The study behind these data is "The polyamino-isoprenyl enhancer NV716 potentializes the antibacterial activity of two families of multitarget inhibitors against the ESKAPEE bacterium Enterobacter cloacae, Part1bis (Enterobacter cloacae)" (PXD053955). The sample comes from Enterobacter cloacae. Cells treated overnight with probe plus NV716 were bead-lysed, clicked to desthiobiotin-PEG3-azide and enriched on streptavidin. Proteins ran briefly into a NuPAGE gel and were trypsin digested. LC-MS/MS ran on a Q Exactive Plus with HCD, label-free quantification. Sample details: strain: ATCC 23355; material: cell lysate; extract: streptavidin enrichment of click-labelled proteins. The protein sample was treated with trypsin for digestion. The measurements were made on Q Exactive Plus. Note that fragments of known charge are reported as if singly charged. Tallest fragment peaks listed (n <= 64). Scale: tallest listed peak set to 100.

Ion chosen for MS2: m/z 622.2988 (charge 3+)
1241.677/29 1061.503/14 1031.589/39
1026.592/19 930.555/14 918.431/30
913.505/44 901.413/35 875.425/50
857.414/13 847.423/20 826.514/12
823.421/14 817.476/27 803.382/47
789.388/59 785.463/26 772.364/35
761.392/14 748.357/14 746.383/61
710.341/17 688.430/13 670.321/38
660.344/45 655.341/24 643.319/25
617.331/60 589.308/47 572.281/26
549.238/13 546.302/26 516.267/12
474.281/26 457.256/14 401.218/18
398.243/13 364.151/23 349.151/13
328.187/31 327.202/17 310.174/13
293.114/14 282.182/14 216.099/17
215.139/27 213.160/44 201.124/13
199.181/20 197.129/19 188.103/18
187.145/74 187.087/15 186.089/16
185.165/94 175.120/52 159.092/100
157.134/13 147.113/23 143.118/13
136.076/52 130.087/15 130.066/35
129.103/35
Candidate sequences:
#1 IVNAYEAWEEADQK[Carbamyl]R, 90%
Formula: C81H121N23O28
Intensity explained: 42%
Cleavages seen: 10 of 14
Interpreted peaks: 136.08 imm. Y, 159.09 imm. W, 175.12 y1, 185.17 a2, 213.16 b2, 310.17 b3-NH3, 327.20 b3, 349.15 internal NAY, 364.15 internal AYE, 398.24 b4, 457.26 y3-NH3, 474.28 y3, 572.28 y4-NH3, 589.31 y4, 643.32 y5-NH3, 660.34 y5, 761.39 b7, 772.36 y6-NH3, 789.39 y6, 901.41 y7-NH3, 918.43 y7